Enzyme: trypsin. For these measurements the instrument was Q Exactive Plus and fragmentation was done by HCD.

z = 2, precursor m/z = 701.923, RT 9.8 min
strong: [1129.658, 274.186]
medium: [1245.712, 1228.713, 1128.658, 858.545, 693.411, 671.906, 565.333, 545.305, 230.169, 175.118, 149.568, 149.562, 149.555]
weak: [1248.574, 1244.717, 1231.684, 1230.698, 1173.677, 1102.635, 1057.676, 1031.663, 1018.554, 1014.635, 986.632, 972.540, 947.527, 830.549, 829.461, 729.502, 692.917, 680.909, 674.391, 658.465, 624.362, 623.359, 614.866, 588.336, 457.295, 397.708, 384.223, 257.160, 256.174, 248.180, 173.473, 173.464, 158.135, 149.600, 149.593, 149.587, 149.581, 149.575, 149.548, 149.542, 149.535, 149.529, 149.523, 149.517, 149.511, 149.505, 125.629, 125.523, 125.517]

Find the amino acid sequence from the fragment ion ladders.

Taking the precursor at m/z 701.923 with its charge of 2+, we get a neutral mass of 1401.831 Da.

y fragments, read from the C-terminus, starting with one water and one proton (19.018):
y1 175.118: +156.100 = R
y2 274.186: +99.068 = V
y? 545.305: +271.119 = a gap that fits D + R (order open)
y? 1102.635: +557.330 = unidentified residues
Beyond the last y ion, up to the whole peptide (MH+): 300.20 = A with the terminal +229.16

Beginning at a proton (1.007), read the b ions from the N-terminus:
b2 658.465: +657.458 = a gap that fits A + K(+229.16), after taking off the terminal +229.16 (order open)
b3 729.502: +71.037 = A
b4 858.545: +129.043 = E
b? 1014.635: +156.090 = a gap that fits R, or G + V (order open)
b? 1129.658: +115.023 = D
b? 1228.713: +99.055 = V
From the last b ion to the whole peptide (MH+, less water): 156.12 = R

Given the precursor mass, the b ion at 658.465 and the y ion at 1102.635 break bonds that are 357.25 apart: K(+229.16)

Putting the steps together: [TMT6plex]-AK[TMT6plex]AE[156.090]DVR. This is not a full sequence.

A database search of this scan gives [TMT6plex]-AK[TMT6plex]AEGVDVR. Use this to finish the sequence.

The gap of 156.090 is GV, calculated 156.090.
Whole peptide: calculated 1401.835 Da, measured 1401.831.

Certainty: near certain
Interpreted peaks: y2 (274.19), b7 (1129.66), precursor-NH3 2+ (693.41), y1 (175.12), b7 2+ (565.33), whole tag (230.17), b4 (858.55), y5 (545.31), b8 (1228.71), precursor-H2O 2+ (692.92), b2 (658.47), b8 2+ (614.87), b6 (1014.64), y2-NH3 (257.16), b3 (729.50), a6 (986.63), a4 (830.55), y8 (1102.64), y2-H2O (256.17)